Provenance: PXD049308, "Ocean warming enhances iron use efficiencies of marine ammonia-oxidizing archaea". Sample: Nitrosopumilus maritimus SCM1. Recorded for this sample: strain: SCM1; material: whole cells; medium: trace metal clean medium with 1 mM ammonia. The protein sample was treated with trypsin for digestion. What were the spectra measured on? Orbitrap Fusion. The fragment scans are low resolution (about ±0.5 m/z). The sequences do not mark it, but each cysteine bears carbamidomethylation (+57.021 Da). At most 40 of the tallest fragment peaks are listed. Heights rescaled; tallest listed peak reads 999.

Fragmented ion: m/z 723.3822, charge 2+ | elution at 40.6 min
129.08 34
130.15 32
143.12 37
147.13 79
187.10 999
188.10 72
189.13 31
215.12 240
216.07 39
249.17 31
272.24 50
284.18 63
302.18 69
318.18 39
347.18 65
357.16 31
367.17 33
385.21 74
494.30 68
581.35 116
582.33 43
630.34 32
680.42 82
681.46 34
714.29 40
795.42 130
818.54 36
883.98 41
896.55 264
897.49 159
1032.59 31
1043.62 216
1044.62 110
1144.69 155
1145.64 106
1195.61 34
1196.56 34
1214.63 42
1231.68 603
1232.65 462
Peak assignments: 129.08 -> y1-H2O+ | 147.13 -> y1+ | 187.10 -> a2+ | 215.12 -> b2+ | 284.18 -> b3-H2O+ | 302.18 -> b3+ | 347.18 -> y3+ | 385.21 -> b4-H2O+ | 494.30 -> y4+ | 581.35 -> y5+ | 582.33 -> y5+ isotope | 680.42 -> y6+ | 681.46 -> y6+ isotope | 714.29 -> prec-H2O++ | 795.42 -> y7+ | 896.55 -> y8+ | 897.49 -> y8+ isotope | 1043.62 -> y9+ | 1044.62 -> y9+ isotope | 1144.69 -> y10+ | 1145.64 -> y10+ isotope | 1214.63 -> y11-NH3+ | 1231.68 -> y11+ | 1232.65 -> y11+ isotope
Candidate peptides:
  TISTFTDVSFTVK (confidence 99%)
PTMs: none | Chemical formula: C66H104N14O22 | Calculated mass: 1444.7450 Da | Mass error: +3.4 ppm | Intensity explained: 88% | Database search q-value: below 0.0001 | Observed mass: 1444.750 Da | Residues the ladder does not order: T1-I2, T11-V12